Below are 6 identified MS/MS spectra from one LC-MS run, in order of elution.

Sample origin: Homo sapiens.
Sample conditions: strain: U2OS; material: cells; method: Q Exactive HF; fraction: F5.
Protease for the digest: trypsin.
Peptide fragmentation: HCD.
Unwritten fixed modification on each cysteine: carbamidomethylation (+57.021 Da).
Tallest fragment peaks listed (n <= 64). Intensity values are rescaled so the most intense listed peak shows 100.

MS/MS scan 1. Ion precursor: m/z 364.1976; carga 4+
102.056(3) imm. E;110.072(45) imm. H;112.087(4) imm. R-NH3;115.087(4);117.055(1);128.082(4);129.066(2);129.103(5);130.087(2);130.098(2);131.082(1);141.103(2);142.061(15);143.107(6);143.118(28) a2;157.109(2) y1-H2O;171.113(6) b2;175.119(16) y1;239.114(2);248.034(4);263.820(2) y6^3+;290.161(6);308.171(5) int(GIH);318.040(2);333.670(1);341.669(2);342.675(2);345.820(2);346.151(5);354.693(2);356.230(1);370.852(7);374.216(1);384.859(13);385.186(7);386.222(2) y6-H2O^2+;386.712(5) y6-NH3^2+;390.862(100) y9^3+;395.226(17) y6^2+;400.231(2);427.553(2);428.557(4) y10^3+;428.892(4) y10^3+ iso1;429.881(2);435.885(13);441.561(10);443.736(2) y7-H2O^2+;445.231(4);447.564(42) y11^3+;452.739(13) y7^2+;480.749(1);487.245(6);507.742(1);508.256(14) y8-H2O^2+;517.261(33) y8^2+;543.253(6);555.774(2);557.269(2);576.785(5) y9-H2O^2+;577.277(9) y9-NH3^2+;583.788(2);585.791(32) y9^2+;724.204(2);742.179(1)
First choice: LGIHEDSTNRRR
Match probability: 0.99
Close rivals: none in contention
Formula: C58H100N24O20
Precursor error: +4.6 ppm
Matched intensity: 72%
Stretches of unproven order: S7-R11

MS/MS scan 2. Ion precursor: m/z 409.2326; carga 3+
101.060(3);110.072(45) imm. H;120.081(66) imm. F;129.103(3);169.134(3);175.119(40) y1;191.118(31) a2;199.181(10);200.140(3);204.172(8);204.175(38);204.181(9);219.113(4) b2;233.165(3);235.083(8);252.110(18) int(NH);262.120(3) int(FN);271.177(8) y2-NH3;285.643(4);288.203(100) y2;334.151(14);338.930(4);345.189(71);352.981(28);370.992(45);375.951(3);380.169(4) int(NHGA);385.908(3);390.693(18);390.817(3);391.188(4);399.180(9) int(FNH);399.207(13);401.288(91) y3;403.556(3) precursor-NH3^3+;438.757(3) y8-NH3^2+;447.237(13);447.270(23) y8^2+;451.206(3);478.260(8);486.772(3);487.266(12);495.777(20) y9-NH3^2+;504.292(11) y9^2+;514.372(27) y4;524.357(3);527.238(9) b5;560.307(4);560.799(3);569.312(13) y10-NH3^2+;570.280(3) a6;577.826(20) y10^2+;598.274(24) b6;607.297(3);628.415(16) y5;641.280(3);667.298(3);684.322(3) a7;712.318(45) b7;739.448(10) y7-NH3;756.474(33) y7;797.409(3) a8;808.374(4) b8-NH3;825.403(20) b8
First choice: AFNHGANLILR
Match probability: 0.99
Close rivals: none in contention
Formula: C55H88N18O14
Precursor error: +2.6 ppm
Matched intensity: 67%
Stretches of unproven order: none

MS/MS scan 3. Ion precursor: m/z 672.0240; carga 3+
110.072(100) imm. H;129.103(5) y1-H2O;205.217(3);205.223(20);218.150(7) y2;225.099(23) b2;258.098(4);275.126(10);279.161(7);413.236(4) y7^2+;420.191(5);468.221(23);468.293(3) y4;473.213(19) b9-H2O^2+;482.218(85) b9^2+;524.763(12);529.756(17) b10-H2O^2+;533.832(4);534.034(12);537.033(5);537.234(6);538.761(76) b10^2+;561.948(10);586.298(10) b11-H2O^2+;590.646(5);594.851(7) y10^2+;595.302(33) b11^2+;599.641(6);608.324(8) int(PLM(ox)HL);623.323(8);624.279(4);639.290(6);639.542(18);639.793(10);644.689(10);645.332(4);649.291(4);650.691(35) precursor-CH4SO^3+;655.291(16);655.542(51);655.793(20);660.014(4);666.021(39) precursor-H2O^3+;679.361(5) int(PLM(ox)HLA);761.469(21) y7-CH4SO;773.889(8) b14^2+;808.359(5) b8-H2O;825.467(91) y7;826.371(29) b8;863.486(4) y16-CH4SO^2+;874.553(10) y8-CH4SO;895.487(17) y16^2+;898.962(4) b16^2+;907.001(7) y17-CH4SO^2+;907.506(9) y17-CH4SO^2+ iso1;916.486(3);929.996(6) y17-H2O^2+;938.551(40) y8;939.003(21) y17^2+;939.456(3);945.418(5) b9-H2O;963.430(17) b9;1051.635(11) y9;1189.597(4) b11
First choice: HSAQLSSDHIIPLM(ox)HLAK
Match probability: 0.90
Close rivals: none in contention
Formula: C88H144N26O26S
Precursor error: +1.8 ppm
Matched intensity: 73%
Stretches of unproven order: A3-D8, P12-M14, H15-L16, A17-K18

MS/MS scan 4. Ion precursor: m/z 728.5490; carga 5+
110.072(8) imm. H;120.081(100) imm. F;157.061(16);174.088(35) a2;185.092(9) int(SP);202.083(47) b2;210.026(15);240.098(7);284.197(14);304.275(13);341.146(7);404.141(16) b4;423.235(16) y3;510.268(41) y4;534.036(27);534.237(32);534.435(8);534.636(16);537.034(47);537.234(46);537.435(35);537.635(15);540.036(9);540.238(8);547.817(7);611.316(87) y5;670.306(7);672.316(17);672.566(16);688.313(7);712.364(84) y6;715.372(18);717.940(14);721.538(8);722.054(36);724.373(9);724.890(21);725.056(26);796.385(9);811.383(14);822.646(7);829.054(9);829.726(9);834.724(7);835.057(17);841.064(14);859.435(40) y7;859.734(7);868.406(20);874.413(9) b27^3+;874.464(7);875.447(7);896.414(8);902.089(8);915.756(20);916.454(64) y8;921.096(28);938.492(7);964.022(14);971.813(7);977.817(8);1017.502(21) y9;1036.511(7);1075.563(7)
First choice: NSSDQSASGPAAGGHHQPLHQSPLSATTGFTTSTFR with an M+1 precursor
Match probability: 0.85
Close rivals: none in contention
Formula: C153H233N49O55
Matched intensity: 44%
Stretches of unproven order: N1-S2, S3-D4, Q5-T27, T34-R36

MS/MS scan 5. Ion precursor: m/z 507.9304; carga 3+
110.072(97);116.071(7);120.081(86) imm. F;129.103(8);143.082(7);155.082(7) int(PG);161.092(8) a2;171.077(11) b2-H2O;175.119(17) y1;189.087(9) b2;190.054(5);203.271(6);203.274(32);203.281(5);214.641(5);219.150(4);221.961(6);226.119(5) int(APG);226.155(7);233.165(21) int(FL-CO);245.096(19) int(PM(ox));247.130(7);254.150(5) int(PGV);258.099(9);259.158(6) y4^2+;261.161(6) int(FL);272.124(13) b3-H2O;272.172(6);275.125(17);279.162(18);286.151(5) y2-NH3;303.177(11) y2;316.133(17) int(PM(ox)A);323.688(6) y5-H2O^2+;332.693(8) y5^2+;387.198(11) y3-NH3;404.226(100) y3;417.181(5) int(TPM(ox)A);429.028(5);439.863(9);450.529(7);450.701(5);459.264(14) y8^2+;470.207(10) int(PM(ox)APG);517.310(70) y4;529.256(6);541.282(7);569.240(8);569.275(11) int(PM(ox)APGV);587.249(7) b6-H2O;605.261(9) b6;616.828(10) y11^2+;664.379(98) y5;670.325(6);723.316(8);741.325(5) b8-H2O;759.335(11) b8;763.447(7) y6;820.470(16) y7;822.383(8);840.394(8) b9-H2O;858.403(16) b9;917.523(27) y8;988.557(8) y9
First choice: STTPM(ox)APGVFLTQR
Match probability: 0.99
Close rivals: none in contention
Formula: C66H108N18O21S
Precursor error: +2.4 ppm
Matched intensity: 69%
Stretches of unproven order: S1-T2, P4-M5

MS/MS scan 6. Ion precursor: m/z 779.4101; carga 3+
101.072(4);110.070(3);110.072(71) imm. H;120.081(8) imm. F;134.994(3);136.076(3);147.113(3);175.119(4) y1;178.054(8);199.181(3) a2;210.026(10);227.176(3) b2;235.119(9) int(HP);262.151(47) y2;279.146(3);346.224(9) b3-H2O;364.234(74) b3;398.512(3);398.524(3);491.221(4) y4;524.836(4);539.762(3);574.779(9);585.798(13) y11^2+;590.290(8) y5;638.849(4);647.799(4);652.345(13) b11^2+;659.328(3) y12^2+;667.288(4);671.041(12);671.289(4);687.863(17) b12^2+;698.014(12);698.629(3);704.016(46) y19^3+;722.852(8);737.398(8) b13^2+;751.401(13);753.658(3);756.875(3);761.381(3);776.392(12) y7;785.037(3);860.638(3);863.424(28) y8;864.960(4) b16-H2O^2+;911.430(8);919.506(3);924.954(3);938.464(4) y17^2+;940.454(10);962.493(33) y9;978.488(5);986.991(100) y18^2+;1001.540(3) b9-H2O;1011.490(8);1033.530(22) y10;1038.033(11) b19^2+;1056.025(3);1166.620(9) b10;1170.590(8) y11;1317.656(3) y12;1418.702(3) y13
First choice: LIHPTENITFHAVSSVVNN(deam)SR
Match probability: 0.98
Close rivals: none in contention
Formula: C102H162N30O33
Precursor error: +7.0 ppm
Matched intensity: 76%
Stretches of unproven order: T5-I8, S15-V16, N18-N19